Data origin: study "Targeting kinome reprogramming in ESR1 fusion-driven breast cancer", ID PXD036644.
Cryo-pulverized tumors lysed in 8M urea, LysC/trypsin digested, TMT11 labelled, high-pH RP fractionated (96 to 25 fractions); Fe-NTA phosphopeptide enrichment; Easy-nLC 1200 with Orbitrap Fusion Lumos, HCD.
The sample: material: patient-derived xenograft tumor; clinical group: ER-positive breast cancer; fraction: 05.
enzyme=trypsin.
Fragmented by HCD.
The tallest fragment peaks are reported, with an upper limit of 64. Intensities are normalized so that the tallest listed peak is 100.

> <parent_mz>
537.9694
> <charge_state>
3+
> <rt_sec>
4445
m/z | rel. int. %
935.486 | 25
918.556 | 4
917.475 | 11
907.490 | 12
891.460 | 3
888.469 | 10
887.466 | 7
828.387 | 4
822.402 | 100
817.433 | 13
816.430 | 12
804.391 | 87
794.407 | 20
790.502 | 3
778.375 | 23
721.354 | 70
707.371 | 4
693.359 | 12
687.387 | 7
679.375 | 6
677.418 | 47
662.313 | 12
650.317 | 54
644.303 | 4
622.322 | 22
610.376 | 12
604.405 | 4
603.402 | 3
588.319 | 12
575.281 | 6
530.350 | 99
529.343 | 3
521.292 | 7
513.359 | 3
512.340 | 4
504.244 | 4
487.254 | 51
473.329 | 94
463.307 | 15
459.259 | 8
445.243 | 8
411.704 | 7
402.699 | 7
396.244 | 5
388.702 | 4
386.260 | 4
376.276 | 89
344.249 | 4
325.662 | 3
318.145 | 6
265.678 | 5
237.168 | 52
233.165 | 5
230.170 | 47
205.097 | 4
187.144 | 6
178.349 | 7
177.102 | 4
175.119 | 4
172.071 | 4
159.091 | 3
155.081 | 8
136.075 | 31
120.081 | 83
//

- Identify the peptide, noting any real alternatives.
  (+229.16)-PC(+57.02)YATLFGPK(+229.16)
Posterior probability: 99%
Other candidates: none in contention

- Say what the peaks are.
  120.081 imm. F, 136.075 imm. Y, 155.081 internal-GP, 177.102 internal-FG-CO, 205.097 internal-FG, 230.170 whole tag, 237.168 y2++, 265.678 y3++, 376.276 y1, 459.259 a2, 473.329 y2, 487.254 b2, 512.340 y3-H2O, 530.350 y3, 622.322 a3, 650.317 b3, 677.418 y4, 693.359 a4, 721.354 b4, 790.502 y5, 794.407 a5, 804.391 b5-H2O, 822.402 b5, 907.490 a6, 917.475 b6-H2O, 935.486 b6

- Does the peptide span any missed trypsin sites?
  No, none.

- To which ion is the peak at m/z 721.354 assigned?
  m/z 721.354 is b4: the first 4 residues (PCYA), charge 1+.

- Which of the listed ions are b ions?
  b2, b3, b4, b5 and b6.

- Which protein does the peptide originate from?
  Cysteine-rich protein 2 (CRIP2, P52943, Homo sapiens), residues 56 to 65 (not unique: other genes encoding it, 1).